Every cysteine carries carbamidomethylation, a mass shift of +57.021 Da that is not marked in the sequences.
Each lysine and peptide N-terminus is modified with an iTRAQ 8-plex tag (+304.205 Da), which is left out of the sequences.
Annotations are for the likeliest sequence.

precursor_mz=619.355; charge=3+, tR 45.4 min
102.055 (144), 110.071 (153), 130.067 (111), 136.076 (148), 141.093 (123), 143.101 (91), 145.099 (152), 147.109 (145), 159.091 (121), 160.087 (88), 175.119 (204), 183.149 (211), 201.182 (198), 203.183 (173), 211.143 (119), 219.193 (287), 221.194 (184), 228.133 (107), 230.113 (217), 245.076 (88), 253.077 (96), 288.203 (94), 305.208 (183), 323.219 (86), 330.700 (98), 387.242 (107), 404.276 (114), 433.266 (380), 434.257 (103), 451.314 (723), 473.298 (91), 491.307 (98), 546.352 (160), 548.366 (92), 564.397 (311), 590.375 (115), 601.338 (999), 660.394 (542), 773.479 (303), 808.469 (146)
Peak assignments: {"451.31": "y1+", "564.40": "y2+", "433.27": "b1+", "546.35": "b2+", "660.39": "b3+", "773.48": "b4+", "102.06": "E immonium", "305.21": "intact tag"}
Match: QINIFENEIK [90%]
PTMs: only the fixed ones | Theoretical neutral mass: 1855.0665 Da | Backbone bonds with an ion: 6 of 9 | Measured neutral mass: 1855.043 Da | Cleavage: one end was not made by the enzyme | Residues whose order the peaks leave open: F5-E8

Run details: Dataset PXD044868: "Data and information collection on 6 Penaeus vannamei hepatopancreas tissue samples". Species: Penaeus vannamei. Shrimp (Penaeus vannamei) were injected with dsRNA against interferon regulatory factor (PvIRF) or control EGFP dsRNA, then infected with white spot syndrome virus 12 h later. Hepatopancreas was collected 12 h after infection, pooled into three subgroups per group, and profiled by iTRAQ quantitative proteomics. Sample details: material: hepatopancreas; treatment: white spot syndrome virus infection; time: 12 h post infection. The sample was digested using trypsin. The measurements were made on Q Exactive HF.